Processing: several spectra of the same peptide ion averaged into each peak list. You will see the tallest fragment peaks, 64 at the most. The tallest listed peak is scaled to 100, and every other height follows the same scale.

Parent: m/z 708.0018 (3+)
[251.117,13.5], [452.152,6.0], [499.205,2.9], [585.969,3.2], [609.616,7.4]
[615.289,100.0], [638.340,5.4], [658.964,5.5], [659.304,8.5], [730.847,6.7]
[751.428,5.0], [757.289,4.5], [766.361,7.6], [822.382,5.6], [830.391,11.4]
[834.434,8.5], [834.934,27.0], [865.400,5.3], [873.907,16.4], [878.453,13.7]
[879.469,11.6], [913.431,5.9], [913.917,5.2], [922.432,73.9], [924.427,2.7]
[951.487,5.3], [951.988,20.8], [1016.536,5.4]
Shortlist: {"FMPSQADEEAHQLSYLQK": "99%"}
PTMs: none
Theoretical neutral mass: 2120.9837 Da
Share of listed intensity explained: 73%
Peak assignments:
[251.117,13.5] a2, [452.152,6.0] n/a, [499.205,2.9] int PSQAD, [585.969,3.2] n/a, [609.616,7.4] n/a
[615.289,100.0] y16+++, [638.340,5.4] y5, [658.964,5.5] y17+++, [659.304,8.5] y17+++ 13C, [730.847,6.7] y12++
[751.428,5.0] y6, [757.289,4.5] n/a, [766.361,7.6] y13++, [822.382,5.6] n/a, [830.391,11.4] y14++
[834.434,8.5] n/a, [834.934,27.0] n/a, [865.400,5.3] y15-NH3++, [873.907,16.4] y15++, [878.453,13.7] n/a
[879.469,11.6] y7, [913.431,5.9] y16-H2O++, [913.917,5.2] y16-NH3++, [922.432,73.9] y16++, [924.427,2.7] n/a
[951.487,5.3] n/a, [951.988,20.8] n/a, [1016.536,5.4] y8

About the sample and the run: Species of origin: Zea mays. Fragmentation by CID.